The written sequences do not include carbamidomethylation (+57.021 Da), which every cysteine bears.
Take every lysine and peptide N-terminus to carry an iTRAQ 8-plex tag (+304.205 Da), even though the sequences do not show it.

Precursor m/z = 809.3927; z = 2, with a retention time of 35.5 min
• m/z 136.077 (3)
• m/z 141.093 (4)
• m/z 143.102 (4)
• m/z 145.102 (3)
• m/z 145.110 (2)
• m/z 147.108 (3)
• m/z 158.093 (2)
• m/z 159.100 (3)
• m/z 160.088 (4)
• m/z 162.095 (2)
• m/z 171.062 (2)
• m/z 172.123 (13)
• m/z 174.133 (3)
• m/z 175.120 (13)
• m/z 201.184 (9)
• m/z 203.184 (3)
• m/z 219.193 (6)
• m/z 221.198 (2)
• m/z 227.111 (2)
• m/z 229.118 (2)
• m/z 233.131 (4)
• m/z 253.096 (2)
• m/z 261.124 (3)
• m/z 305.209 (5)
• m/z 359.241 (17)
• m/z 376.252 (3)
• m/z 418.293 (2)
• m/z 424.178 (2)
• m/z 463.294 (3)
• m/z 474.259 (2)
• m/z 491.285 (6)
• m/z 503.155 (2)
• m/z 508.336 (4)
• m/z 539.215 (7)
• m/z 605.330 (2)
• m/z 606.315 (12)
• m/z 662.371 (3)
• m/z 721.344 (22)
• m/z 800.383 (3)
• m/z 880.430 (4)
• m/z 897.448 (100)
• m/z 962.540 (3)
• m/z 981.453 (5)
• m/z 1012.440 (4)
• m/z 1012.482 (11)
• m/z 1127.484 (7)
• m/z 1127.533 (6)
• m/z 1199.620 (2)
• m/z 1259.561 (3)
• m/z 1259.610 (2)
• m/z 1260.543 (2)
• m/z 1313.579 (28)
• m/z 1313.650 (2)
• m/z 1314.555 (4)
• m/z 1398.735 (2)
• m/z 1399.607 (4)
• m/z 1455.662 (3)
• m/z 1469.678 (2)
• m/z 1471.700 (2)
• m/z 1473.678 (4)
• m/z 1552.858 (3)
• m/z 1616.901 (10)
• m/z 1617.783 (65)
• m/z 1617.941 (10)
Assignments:
y1	175.120
y3	359.241
y4	474.259
y6	800.383
y7	897.448
y8	1012.482
y9	1127.484
b1	491.285
b2	606.315
b3	721.344
b5	981.453
b7	1259.561
y1-NH3	158.093
y7-NH3	880.430
a1	463.294
precursor	1617.783
internal DI	229.118
internal PY	261.124
internal DPYY	539.215
imm Y	136.077
Best hit: WDDPYYDIAR
How sure: 99%
Modifications: only the fixed ones; Monoisotopic mass: 1616.7778 Da; Mass error: -4.3 ppm; Intensity explained: 61%; Bonds covered: 8 of 9; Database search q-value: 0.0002; Residues whose order the peaks leave open: I8-A9

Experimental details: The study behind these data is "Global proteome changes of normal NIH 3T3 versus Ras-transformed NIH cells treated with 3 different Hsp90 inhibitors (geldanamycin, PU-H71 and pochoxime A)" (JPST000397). Sample organism: Mus musculus. Sample details: material: cultured fibroblast cells; time: 24 h treatment; medium: DMEM with 10% fetal bovine serum; mixed in run: normal NIH-3T3 and Ras-transformed NIH-3T3 cells treated with vehicle (DMSO), geldanamycin, PU-H71 or pochoxime A. Proteins were proteolysed with trypsin. The instrument used was TripleTOF 5600.